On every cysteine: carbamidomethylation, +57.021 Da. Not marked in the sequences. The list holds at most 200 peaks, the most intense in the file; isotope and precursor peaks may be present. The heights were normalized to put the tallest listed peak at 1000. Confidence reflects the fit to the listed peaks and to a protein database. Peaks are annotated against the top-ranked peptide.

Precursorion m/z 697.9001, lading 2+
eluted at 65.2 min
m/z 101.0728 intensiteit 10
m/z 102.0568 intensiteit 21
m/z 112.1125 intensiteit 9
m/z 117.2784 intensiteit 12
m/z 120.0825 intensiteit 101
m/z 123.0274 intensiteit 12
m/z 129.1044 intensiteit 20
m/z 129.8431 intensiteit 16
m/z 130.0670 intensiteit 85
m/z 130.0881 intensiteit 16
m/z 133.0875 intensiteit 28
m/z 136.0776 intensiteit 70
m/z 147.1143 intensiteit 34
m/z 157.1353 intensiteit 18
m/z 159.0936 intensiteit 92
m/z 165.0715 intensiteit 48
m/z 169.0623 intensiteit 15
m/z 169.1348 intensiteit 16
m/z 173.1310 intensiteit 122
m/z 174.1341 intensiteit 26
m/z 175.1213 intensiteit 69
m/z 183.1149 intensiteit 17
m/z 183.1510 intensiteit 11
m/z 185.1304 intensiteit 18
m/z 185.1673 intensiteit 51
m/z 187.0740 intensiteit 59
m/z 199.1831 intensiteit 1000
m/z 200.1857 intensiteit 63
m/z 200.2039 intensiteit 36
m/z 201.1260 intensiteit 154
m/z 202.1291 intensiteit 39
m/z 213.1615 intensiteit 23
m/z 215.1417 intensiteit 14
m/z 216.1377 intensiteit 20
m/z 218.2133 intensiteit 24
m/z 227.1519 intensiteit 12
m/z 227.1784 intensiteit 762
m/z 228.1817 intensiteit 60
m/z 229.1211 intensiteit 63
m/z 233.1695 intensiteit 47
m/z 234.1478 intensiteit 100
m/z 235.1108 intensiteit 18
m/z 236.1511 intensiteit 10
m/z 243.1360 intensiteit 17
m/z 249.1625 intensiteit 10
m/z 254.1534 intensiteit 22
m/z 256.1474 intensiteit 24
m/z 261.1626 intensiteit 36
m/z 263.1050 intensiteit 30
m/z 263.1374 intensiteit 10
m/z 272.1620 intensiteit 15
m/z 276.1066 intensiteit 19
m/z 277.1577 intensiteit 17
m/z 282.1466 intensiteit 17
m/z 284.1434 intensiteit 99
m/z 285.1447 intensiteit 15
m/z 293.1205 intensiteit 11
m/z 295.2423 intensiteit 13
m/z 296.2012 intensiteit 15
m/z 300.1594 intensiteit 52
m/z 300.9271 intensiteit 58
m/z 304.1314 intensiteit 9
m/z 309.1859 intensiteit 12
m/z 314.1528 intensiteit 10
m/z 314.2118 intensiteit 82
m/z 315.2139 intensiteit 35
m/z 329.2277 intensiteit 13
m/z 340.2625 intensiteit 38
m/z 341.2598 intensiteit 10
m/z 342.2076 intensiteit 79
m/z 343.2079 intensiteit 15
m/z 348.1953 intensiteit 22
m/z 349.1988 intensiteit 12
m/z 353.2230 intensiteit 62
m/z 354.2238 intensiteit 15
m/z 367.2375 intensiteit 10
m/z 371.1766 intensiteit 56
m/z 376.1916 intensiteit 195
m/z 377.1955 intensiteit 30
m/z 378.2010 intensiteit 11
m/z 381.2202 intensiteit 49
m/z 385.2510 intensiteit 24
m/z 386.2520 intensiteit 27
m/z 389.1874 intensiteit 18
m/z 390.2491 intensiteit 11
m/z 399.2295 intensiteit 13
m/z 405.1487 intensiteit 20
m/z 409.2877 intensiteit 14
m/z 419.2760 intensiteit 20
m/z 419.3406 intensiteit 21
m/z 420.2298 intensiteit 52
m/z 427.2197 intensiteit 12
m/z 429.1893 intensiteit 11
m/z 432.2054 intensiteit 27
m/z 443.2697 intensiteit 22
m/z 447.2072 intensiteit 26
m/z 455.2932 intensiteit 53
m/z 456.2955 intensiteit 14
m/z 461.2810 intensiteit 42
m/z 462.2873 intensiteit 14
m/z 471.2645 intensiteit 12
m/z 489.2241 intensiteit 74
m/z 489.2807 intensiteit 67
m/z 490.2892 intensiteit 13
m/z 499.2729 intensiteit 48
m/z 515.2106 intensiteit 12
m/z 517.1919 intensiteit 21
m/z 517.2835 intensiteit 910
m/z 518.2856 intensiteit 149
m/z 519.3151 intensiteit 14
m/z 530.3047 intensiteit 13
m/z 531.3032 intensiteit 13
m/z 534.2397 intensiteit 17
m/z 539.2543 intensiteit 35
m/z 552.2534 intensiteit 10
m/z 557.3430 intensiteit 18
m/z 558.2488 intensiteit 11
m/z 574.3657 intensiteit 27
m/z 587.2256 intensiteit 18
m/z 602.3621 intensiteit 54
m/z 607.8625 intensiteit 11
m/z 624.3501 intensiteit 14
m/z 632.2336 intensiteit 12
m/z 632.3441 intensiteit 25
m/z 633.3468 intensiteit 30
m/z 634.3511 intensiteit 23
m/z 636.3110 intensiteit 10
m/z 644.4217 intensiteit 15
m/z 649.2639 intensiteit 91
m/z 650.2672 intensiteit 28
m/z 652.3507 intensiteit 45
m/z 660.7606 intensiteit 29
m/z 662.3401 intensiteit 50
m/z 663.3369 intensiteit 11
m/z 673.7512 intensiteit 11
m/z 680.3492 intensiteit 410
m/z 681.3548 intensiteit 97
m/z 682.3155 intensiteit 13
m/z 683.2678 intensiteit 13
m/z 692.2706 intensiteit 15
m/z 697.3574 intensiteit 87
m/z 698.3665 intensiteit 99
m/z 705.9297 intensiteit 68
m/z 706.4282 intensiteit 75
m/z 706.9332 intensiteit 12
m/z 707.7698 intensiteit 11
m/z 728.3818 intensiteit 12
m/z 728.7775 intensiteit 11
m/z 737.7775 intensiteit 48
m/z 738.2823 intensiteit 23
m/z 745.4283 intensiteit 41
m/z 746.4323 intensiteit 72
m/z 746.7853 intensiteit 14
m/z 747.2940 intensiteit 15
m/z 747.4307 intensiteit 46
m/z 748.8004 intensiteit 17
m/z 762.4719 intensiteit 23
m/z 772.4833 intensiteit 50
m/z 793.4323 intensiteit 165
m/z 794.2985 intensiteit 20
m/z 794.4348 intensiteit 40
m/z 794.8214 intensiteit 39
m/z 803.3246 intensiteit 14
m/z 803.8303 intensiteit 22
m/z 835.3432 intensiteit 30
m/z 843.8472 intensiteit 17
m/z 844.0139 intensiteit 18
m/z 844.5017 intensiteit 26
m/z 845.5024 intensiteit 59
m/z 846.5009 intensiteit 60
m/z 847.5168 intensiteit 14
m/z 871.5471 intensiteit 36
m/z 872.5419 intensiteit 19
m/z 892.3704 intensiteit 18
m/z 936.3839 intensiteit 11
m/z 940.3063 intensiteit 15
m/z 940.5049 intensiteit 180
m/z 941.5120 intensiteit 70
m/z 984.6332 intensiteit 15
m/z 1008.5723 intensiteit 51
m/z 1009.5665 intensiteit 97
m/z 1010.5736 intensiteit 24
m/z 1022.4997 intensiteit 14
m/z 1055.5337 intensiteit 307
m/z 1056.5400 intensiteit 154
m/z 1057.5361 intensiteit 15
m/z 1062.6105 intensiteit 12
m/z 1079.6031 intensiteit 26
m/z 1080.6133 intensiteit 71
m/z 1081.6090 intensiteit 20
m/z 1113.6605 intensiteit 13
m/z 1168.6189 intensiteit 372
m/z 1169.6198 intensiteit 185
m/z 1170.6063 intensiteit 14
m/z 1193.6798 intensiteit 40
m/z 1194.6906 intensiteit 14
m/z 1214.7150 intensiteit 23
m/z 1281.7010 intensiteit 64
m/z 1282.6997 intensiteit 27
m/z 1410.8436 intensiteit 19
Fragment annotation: 147.1143 is y1 +K; 234.1478 is y2 +S; 420.2298 is y3 +W; 517.2835 is y4 +P; 680.3492 is y5 +Y; 793.4323 is y6 +I; 940.5049 is y7 +F; 1055.5337 is y8 +D; 1168.6189 is y9 +L; 1281.7010 is y10 +L; 227.1784 is b2 +IL; 340.2625 is b3 +L; 455.2932 is b4 +D; 602.3621 is b5 +F; 129.1044 is y1-H2O; 130.0881 is y1-NH3; 216.1377 is y2-H2O; 499.2729 is y4-H2O; 662.3401 is y5-H2O; 632.3441 is y10-H2O²⁺; 199.1831 is a2; 574.3657 is a5; 229.1211 is int LD; 233.1695 is int FI-CO; 235.1108 is int DF-CO; 249.1625 is int IY-CO; 256.1474 is int PW-CO; 261.1626 is int FI; 263.1050 is int DF; 277.1577 is int IY; 284.1434 is int PW; 342.2076 is int LLD; 371.1766 is int PWS; 376.1916 is int LDF; 447.2072 is int YPW; 489.2807 is int LLDF; 534.2397 is int YPWS; 539.2543 is int DFIY; 120.0825 is F immonium; 136.0776 is Y immonium; 159.0936 is W immonium; 200.1857 is a2 iso1; 228.1817 is b2 iso1; 285.1447 is int PW iso1; 343.2079 is int LLD iso1; 377.1955 is int LDF iso1; 378.2010 is int LDF iso2; 456.2955 is b4 iso1; 518.2856 is y4 iso1; 681.3548 is y5 iso1; 794.4348 is y6 iso1; 941.5120 is y7 iso1; 1056.5400 is y8 iso1; 1057.5361 is y8 iso2; 1169.6198 is y9 iso1; 1282.6997 is y10 iso1
Matches:
- ILLDFIYPWSK 99%
Modifications: none
Molecular formula: C71H103N13O16
Error: +15.1 ppm
Share of listed intensity explained: 62%
Observed mass: 1393.786 Da
Stretches of unproven order: none
Probable second peptide in the scan: SILAYVLDQTLR [z=2] - 175.1213 is y1; 201.1260 is b2; 314.2118 is b3; 385.2510 is b4; 745.4283 is y6; 844.5017 is y7

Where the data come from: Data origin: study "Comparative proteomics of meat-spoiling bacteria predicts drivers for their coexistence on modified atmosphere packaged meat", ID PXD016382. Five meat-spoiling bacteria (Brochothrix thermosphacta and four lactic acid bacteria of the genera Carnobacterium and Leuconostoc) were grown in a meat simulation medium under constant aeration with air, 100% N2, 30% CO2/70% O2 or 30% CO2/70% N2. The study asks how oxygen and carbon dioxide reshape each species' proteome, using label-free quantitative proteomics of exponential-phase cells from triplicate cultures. Experimental condition: material: bacterial cells; medium: meat simulation medium; time: exponential growth phase. The protease here was trypsin. Mass spectrometer Q Exactive HF-X, fragmentation HCD.